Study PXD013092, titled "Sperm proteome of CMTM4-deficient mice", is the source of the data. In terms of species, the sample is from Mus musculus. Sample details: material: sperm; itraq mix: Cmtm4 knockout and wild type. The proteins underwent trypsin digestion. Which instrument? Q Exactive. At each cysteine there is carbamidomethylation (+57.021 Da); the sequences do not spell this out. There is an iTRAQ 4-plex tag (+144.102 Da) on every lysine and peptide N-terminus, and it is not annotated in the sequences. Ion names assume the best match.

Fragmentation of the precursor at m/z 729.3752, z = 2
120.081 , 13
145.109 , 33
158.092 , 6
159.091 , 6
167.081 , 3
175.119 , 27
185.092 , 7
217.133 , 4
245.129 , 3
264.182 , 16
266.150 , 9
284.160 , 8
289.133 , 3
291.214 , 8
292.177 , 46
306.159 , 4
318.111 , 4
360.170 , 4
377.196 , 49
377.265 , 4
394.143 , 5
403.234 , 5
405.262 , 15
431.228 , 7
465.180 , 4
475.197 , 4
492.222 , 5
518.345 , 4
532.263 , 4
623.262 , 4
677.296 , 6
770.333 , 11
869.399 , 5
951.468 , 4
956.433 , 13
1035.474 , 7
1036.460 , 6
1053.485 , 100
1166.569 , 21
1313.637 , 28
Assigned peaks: 120.081 -> imm F | 145.109 -> tag ion | 158.092 -> y1-NH3 | 167.081 -> int(PS-H2O) | 175.119 -> y1 | 185.092 -> int(PS) | 264.182 -> a1 | 266.150 -> int(PSV-H2O) | 284.160 -> int(PSV) | 289.133 -> y2-NH3 | 292.177 -> b1 | 306.159 -> y2 | 318.111 -> int(MDA) | 360.170 -> y3-NH3 | 377.196 -> y3 | 377.265 -> a2 | 394.143 -> int(FMD) | 405.262 -> b2 | 431.228 -> int(PSVF) | 465.180 -> int(FMDA) | 475.197 -> y4-NH3 | 492.222 -> y4 | 623.262 -> y5 | 677.296 -> int(PSVFMD) | 770.333 -> y6 | 869.399 -> y7 | 956.433 -> y8 | 1035.474 -> y9-H2O | 1036.460 -> y9-NH3 | 1053.485 -> y9 | 1166.569 -> y10
Proposed sequence: FLPSVFMDAMR, 0.99
PTMs: only the fixed ones
Calculated mass: 1456.7329 Da
Mass error: +2.0 ppm
Bond coverage: 10 of 10
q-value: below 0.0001
From protein: DnaJ heat shock protein family (Hsp40) member C13 (Dnajc13, D4AFX7)
Taxon: Mus musculus
Residues the ladder does not order: none